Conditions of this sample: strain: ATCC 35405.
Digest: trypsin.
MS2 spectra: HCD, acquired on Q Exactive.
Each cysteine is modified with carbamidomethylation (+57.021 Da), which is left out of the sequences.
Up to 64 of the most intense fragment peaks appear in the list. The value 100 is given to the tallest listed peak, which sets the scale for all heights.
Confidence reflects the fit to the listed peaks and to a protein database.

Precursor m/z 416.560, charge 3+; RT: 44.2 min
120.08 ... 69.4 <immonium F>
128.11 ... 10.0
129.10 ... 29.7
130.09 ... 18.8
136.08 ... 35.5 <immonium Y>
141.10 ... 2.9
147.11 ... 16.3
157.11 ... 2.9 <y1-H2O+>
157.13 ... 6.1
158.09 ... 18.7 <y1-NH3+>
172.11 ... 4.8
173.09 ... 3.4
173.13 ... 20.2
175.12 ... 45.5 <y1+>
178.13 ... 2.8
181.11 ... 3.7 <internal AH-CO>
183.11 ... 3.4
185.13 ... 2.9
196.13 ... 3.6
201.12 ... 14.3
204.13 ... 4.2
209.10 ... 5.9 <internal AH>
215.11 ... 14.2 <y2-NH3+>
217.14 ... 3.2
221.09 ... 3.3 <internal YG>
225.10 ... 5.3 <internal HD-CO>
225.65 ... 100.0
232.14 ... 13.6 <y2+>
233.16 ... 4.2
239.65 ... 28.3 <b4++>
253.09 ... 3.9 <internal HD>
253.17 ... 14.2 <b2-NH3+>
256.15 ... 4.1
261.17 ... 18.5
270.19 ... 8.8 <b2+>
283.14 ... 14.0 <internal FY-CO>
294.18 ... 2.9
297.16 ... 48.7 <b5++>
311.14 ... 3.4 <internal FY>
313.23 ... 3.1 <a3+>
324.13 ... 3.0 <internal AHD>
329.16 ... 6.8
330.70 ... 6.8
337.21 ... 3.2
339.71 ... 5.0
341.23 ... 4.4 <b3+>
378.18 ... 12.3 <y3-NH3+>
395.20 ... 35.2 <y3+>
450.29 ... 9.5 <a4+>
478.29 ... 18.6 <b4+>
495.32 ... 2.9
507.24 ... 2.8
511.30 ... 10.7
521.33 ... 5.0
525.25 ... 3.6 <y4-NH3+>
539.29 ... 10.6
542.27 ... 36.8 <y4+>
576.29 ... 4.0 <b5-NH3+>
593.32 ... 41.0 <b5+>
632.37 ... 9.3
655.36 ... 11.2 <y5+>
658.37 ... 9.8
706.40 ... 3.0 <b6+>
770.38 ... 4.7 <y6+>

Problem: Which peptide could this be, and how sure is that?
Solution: LRAHDLFYGR (confidence 0.99)